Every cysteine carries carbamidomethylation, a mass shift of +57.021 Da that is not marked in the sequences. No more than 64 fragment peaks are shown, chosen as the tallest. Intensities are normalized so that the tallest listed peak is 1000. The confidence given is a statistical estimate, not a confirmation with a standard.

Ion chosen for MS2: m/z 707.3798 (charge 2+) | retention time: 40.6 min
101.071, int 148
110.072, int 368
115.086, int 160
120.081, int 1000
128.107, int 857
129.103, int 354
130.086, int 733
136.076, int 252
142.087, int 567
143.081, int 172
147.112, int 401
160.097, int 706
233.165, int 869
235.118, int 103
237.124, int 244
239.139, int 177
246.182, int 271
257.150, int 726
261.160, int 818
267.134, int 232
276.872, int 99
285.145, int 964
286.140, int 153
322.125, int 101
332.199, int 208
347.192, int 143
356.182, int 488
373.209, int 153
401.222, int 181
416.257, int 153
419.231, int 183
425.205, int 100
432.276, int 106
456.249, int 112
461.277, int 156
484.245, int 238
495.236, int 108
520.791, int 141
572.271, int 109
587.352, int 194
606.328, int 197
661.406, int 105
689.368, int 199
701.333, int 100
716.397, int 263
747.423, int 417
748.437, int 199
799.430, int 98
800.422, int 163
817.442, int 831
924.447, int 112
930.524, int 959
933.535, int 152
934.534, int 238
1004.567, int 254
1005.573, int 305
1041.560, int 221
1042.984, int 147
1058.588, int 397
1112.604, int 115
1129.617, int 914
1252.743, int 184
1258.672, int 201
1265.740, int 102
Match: [Acetyl]-LEAQLTENNIVK
Conf.: 0.99
PTMs: acetylation on the N-terminus
Elemental formula: C61H104N16O22
Calculated monoisotopic mass: 1412.7511 Da
Explained intensity: 50%
Protein: Prefoldin subunit 6 (PFDN6, O15212)
Residues: 33-44
Taxon: Homo sapiens
Observed mass: 1412.745 Da
Order not fixed by the main ion series: N8-I10
Assignments: y1 at 147.112, y2 at 246.182, y5 at 587.352, y6 at 716.397, y7 at 817.442, y8 at 930.524, y9 at 1058.588, y10 at 1129.617, y11 at 1258.672, b2 at 285.145, b3 at 356.182, b4 at 484.245, y1-H2O at 129.103, y1-NH3 at 130.086, y7-H2O at 799.430, y7-NH3 at 800.422, y9-NH3 at 1041.560, y9-H2O^2+ at 520.791, y10-NH3 at 1112.604, b2-H2O at 267.134, b8-NH3 at 924.447, a1 at 128.107, a2 at 257.150, a4 at 456.249, immonium Q at 101.071

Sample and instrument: The sample derives from Homo sapiens. Peptides were generated by digestion with trypsin. Ion dissociation was performed by HCD.